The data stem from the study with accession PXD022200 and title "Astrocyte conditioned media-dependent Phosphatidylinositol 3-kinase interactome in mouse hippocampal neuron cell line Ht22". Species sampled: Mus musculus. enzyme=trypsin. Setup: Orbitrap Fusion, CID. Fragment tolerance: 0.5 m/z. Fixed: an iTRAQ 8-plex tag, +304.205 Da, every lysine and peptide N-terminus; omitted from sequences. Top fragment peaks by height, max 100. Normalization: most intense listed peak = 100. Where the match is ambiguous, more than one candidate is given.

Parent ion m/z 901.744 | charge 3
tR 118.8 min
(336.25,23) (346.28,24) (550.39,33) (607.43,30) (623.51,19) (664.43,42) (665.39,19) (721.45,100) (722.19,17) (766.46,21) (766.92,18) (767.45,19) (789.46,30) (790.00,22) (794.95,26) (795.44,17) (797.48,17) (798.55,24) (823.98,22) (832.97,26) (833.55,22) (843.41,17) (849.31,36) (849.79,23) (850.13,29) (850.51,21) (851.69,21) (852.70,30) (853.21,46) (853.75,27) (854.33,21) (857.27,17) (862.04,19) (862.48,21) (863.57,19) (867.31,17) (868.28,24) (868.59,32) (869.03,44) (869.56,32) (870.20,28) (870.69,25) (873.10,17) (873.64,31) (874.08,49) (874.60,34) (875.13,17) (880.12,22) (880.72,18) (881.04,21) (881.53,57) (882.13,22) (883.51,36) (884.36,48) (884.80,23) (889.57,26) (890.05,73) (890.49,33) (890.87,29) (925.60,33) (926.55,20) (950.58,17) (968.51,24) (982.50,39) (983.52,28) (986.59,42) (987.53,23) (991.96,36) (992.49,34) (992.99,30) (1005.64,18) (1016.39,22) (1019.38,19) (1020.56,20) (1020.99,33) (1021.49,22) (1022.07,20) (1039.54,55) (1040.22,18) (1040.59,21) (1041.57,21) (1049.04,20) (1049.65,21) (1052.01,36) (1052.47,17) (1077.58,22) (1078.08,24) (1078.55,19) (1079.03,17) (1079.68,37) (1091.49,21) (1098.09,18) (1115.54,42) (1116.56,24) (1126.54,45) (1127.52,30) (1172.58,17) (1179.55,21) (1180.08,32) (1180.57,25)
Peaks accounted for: y4 = 346.28, y6 = 550.39, y7 = 607.43, b4 = 623.51, y8 = 664.43, y8 iso1 = 665.39, y9 = 721.45, y19 2+ or a7 = 766.46, b16 2+ = 789.46, y20 2+ = 794.95, b17 2+ = 832.97, b18-H2O 2+ = 852.70, y10 or y21 2+ = 868.59, b8 = 881.53, b19 2+ = 890.05, y11 = 925.60, y11 iso1 = 926.55, b9-H2O = 950.58, b9 = 968.51, y12 = 982.50, y12 iso1 = 983.52, b21 2+ = 991.96, b22 2+ = 1020.56, y13 = 1039.54, b23 2+ = 1049.04, b24 2+ = 1077.58, b10 = 1115.54, b10 iso1 = 1116.56, y14 = 1126.54, y14 iso1 = 1127.52, b11 = 1172.58, b26 2+ = 1179.55
Plausible peptides:
1. GGGFGGGSSFGGGSGFSGGGFGGGGFGGGR, secure
Calculated mass: 2702.2165 Da
Intensity explained: 38%
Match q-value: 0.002
Source protein: Keratin, type II cytoskeletal 2 epidermal (KRT2, P35908)
Protein positions: 93-122
Protein's organism: Homo sapiens
Measured neutral mass: 2702.210 Da
Order not fixed by the main ion series: G1-F4, G5-S8, G12-F16, G20-F21, G25-F26, G27-R30